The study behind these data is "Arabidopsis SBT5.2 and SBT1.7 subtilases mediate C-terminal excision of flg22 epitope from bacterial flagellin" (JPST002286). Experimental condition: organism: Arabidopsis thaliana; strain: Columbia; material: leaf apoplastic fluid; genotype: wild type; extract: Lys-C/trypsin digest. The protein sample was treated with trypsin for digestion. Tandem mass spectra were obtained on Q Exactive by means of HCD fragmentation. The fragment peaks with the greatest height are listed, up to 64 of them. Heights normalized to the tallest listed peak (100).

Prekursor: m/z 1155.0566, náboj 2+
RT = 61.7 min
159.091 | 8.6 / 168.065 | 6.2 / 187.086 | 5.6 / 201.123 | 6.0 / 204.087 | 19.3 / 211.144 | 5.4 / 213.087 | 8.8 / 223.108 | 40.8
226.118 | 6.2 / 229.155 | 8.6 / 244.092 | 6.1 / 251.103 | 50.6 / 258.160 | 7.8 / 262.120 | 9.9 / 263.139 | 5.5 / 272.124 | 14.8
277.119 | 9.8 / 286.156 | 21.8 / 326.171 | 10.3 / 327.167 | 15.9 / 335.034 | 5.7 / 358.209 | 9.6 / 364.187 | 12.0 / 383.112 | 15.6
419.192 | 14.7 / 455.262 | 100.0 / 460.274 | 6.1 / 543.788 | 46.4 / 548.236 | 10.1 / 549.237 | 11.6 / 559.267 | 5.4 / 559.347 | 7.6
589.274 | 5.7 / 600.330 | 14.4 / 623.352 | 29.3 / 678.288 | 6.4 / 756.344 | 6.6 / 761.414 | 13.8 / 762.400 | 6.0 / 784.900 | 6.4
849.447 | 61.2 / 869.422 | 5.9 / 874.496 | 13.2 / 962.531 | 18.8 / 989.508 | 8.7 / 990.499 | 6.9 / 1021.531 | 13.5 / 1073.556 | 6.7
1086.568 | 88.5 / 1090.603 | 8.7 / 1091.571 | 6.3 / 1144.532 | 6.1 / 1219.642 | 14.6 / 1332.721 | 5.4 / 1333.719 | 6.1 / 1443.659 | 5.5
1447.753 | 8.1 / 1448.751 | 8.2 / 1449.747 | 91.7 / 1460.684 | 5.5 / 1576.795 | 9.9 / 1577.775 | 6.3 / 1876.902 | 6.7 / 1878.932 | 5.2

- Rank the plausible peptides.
  VWFGNEEDLEQLPEPAPPNK - 99%

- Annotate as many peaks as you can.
  W immonium: 159.09
a(2): 258.16
b(2): 286.16
y(3): 358.21
y(4): 455.26
y(6): 623.35
y(8): 849.45
y(9): 962.53
y(10)-17: 1073.56
y(10): 1090.60
y(11): 1219.64
y(12): 1332.72
y(12) 13C: 1333.72
b(12)-17: 1443.66
y(13): 1447.75
y(13) 13C: 1448.75
b(12): 1460.68
y(14): 1576.80
y(17): 1876.90

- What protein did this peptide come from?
  Nucleic acid-binding, OB-fold-like protein (F24G16.250, Q9M1X8, Arabidopsis thaliana), residues 207 to 226.

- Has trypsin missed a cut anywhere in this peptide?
  The peptide contains none.